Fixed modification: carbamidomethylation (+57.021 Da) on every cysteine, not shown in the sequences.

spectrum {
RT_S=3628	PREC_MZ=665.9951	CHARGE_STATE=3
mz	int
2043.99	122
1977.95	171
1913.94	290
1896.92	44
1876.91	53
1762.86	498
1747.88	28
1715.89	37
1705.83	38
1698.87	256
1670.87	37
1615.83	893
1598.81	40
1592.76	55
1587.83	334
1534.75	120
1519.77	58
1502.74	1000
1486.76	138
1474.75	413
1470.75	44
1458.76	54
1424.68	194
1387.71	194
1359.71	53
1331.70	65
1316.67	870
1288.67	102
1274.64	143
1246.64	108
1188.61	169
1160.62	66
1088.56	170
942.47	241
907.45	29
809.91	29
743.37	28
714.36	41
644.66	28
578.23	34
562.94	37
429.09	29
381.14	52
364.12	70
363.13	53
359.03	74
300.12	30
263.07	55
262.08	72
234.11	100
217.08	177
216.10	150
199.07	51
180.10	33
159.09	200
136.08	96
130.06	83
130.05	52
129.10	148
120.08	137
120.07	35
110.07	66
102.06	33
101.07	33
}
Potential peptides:
1) LDSRRAQDFVQWLM(+15.99)NT (highly likely, 90%)
Chemical formula: C86H134N26O27S | Error: +0.1 ppm | Share of listed intensity explained: 67% | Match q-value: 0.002 | Measured neutral mass: 1994.963 Da | Order not fixed by the main ion series: L1-D8, F9-V10
Peaks accounted for:
m/z 101.07: Q immonium
m/z 102.06: y(1)-18
m/z 120.07: y(1)
m/z 120.08: F immonium
m/z 159.09: W immonium
m/z 216.10: y(2)-18
m/z 217.08: y(2)-17
m/z 234.11: y(2)
m/z 262.08: M(+15.99)N internal
m/z 363.13: y(3)-18
m/z 364.12: y(3)-17
m/z 381.14: y(3)
m/z 644.66: precursor-64^3
m/z 743.37: b(12)-17^2
m/z 942.47: b(8)
m/z 1160.62: a(10)
m/z 1188.61: b(10)
m/z 1288.67: a(11)
m/z 1316.67: b(11)
m/z 1474.75: a(12)
m/z 1502.74: b(12)
m/z 1587.83: a(13)
m/z 1598.81: b(13)-17
m/z 1615.83: b(13)
m/z 1698.87: b(14)-64
m/z 1762.86: b(14)
m/z 1876.91: b(15)

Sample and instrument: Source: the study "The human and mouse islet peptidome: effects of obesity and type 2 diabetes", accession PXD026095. The study's record names Homo sapiens and Mus musculus. The samples were not digested with a protease. Source instrument: Q Exactive.